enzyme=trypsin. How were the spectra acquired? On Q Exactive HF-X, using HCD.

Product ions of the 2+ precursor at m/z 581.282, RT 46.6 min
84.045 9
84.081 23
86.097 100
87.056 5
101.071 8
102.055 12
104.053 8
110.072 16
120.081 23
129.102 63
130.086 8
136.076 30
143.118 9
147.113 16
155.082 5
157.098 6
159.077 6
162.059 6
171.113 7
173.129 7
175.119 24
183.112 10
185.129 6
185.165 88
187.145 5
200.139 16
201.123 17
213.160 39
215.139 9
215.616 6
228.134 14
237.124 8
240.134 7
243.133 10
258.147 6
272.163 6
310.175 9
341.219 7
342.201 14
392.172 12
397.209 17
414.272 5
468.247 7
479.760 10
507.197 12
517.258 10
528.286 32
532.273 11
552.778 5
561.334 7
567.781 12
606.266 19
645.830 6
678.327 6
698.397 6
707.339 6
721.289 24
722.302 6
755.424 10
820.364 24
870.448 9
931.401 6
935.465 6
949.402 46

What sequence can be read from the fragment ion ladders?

In neutral form, the 2+ precursor at m/z 581.282 has a mass of 1160.549 Da.

Starting from water plus a proton (19.018), the y series reads from the C-terminus:
y1 175.119: +156.101 = R
y3 392.172: +217.053 = possibly C(+57.02) + G
y4 507.197: +115.025 = D
y5 606.266: +99.069 = V
y6 721.289: +115.023 = D
y7 820.364: +99.075 = V
y8 949.402: +129.038 = E
Gap from the last y ion to MH+: 212.15 = possibly L/I + V

b series (read from the N-terminus; start 1.007, a proton):
b2 213.160: +212.153 = possibly L/I + V
b3 342.201: +129.041 = E

That gives [212.153 Da]EVDVD[217.053 Da]R; these steps do not settle the rest.

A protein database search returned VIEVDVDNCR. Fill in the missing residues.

VI accounts for the 212.153 gap (calc. 212.152).
NC accounts for the 217.053 gap (calc. 217.052).
Whole peptide: calculated 1160.550 Da, measured 1160.549.

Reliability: 0.99
Assignments: imm(E-H2O) 84.05, imm(L/I) 86.10, imm(N) 87.06, imm(E) 102.06, y1+ 175.12, a2+ 185.17, b2+ 213.16, int. IE-CO 215.14, int. IE 243.13, b3+ 342.20, y3+ 392.17, y4+ 507.20, y5+ 606.27, y6+ 721.29, y7+ 820.36, y8-H2O+ 931.40, y8+ 949.40